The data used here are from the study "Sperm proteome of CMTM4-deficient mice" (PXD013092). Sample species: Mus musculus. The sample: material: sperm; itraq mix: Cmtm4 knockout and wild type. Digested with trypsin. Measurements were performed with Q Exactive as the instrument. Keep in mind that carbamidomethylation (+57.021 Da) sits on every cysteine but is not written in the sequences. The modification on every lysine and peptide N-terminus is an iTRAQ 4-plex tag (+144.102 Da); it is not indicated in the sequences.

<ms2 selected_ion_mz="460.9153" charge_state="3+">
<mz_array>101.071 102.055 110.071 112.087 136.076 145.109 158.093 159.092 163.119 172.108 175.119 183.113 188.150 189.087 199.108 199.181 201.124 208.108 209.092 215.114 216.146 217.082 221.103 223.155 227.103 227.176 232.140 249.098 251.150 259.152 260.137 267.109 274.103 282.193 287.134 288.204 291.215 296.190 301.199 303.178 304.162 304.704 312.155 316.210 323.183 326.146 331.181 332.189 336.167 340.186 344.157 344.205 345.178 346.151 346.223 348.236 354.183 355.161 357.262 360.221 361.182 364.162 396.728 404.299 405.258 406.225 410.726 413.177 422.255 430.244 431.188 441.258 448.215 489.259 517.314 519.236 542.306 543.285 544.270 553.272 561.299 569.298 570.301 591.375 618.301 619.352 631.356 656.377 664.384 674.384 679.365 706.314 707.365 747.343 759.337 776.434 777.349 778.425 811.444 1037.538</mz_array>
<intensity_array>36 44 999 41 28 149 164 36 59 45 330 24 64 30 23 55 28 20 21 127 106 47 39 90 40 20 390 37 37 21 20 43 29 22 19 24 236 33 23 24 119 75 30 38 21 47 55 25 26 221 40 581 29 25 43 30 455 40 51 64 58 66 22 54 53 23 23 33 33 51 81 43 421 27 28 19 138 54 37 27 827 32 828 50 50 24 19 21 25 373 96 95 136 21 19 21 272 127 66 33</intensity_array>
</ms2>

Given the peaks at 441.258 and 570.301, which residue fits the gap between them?
A residue mass of 129.043, that of glutamate (E), matches the observed gap of 129.043.

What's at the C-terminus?
Arginine, R.

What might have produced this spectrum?
1. AQPEHIISEGR - almost certain, 99%

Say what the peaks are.
| m/z | ion |
|---|---|
| 101.071 | Imm-Q |
| 102.055 | Imm-E |
| 110.071 | Imm-H |
| 112.087 | Imm-R-NH3 |
| 145.109 | whole tag |
| 158.093 | y1-NH3+ |
| 175.119 | y1+ |
| 183.113 | int(IS-H2O) |
| 188.150 | a1+ |
| 189.087 | int(SE-CO) |
| 199.108 | int(PE-CO) |
| 199.181 | int(II-CO) |
| 201.124 | int(IS) |
| 209.092 | int(PE-H2O) |
| 215.114 | y2-NH3+ |
| 216.146 | b1+ |
| 217.082 | int(SE) |
| 223.155 | int(HI-CO) |
| 227.103 | int(PE) |
| 227.176 | int(II) |
| 232.140 | y2+ |
| 249.098 | int(EH-H2O) |
| 251.150 | int(HI) |
| 267.109 | int(EH) |
| 274.103 | int(SEG) |
| 316.210 | a2+ |
| 344.157 | y3-NH3+ |
| 344.205 | b2+ |
| 345.178 | b5-H2O++ |
| 346.151 | int(PEH-H2O) |
| 354.183 | b5++ |
| 355.161 | int(QPE) |
| 361.182 | y3+ |
| 364.162 | int(PEH) |
| 406.225 | y7++ |
| 410.726 | b6++ |
| 431.188 | y4-NH3+ |
| 441.258 | b3+ |
| 448.215 | y4+ |
| 542.306 | a4+ |
| 543.285 | y5-H2O+ |
| 544.270 | y5-NH3+ |
| 553.272 | b4-NH3+ |
| 561.299 | y5+ |
| 570.301 | b4+ |
| 656.377 | y6-H2O+ |
| 674.384 | y6+ |
| 679.365 | a5+ |
| 707.365 | b5+ |
| 811.444 | y7+ |
| 1037.538 | y9+ |